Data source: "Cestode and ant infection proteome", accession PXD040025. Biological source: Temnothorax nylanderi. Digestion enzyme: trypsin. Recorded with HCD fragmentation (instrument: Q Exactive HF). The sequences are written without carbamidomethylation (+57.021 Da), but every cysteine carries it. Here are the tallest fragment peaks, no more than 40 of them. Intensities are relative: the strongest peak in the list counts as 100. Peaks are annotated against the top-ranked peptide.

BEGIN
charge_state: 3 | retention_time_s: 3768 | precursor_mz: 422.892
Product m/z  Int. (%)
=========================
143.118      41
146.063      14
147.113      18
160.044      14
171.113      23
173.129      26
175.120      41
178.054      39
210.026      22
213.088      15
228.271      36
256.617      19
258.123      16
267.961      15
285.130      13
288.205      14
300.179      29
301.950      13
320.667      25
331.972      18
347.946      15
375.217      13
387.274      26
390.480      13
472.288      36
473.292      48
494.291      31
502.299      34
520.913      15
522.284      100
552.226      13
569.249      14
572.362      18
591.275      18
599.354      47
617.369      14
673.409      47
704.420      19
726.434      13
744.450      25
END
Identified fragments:
175.12 → y1
288.21 → y2
387.27 → y3
502.30 → y4
599.35 → y5
300.18 → y5(2+)
256.62 → b4(2+)
569.25 → b5
285.13 → b5(2+)
494.29 → y9-H2O(2+)
ID: CTIHGVPDVLR (99%)
Molecular formula: C54H91N17O16S | Calculated monoisotopic mass: 1265.6550 Da | Bond coverage: 7 of 10 | Protein match: Platelet glycoprotein V (LOC112467774, A0A6J1RDK8) | Residues: 551-561 | Order not fixed by the main ion series: C1-H4